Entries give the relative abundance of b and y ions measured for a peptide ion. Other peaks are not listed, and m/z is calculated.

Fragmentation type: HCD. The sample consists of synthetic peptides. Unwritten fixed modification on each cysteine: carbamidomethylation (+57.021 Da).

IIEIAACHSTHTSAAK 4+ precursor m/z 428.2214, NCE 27
picco 147.113: 12 y1
picco 218.150: 6 y2
picco 227.175: 17 b2
picco 289.187: 3 y3
picco 307.666: 2 y6++
picco 356.218: 4 b3
picco 376.219: 7 y4
picco 390.849: 7 y11+++
picco 401.706: 3 y8++
picco 414.528: 21 y12+++
picco 452.223: 9 y13+++
picco 470.236: 18 y9++
picco 477.267: 10 y5
picco 532.931: 3 y15+++
picco 550.251: 27 y10++
picco 585.770: 40 y11++
picco 614.326: 4 y6
picco 621.288: 100 y12++
picco 677.830: 43 y13++
picco 715.373: 4 y7
picco 742.352: 17 y14++
picco 802.405: 11 y8
picco 939.464: 6 y9
picco 1099.495: 1 y10

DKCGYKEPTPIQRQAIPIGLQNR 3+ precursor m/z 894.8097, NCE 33
picco 175.119: 11 y1
picco 244.129: 6 b2
picco 404.160: 9 b3
picco 461.181: 3 b4
picco 587.326: 3 y5
picco 624.245: 7 b5
picco 633.375: 3 y11++
picco 697.405: 3 y12++
picco 752.340: 6 b6
picco 797.463: 26 y7
picco 802.473: 15 y14++
picco 852.997: 3 y15++
picco 881.382: 6 b7
picco 886.941: 4 b15++
picco 901.523: 100 y16++
picco 910.547: 3 y8
picco 943.483: 5 b16++
picco 966.045: 38 y17++
picco 981.584: 2 y9
picco 1030.092: 36 y18++
picco 1079.483: 2 b9
picco 1109.643: 5 y10
picco 1111.624: 11 y19++
picco 1140.135: 32 y20++
picco 1220.150: 10 y21++

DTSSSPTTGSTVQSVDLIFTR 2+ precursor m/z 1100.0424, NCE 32
picco 175.119: 20 y1
picco 217.082: 20 b2
picco 276.167: 22 y2
picco 304.114: 8 b3
picco 423.235: 76 y3
picco 478.178: 9 b5
picco 536.319: 34 y4
picco 575.231: 3 b6
picco 649.403: 78 y5
picco 762.407: 4 y14++
picco 764.430: 80 y6
picco 861.457: 51 y16++
picco 863.499: 19 y7
picco 904.973: 4 y17++
picco 950.531: 77 y8
picco 1078.589: 71 y9
picco 1177.658: 48 y10
picco 1278.705: 44 y11
picco 1365.737: 38 y12
picco 1422.759: 100 y13
picco 1523.806: 53 y14
picco 1624.854: 20 y15
picco 1721.907: 86 y16
picco 1808.939: 6 y17

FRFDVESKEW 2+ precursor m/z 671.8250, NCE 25
picco 205.097: 8 y1
picco 304.177: 2 b2
picco 334.140: 7 y2
picco 462.235: 5 y3
picco 505.259: 8 b8++
picco 549.267: 11 y4
picco 566.272: 10 b4
picco 569.780: 100 b9++
picco 665.341: 7 b5
picco 678.309: 3 y5
picco 777.378: 5 y6
picco 794.383: 30 b6
picco 881.415: 19 b7
picco 1009.510: 41 b8
picco 1039.473: 2 y8
picco 1138.553: 7 b9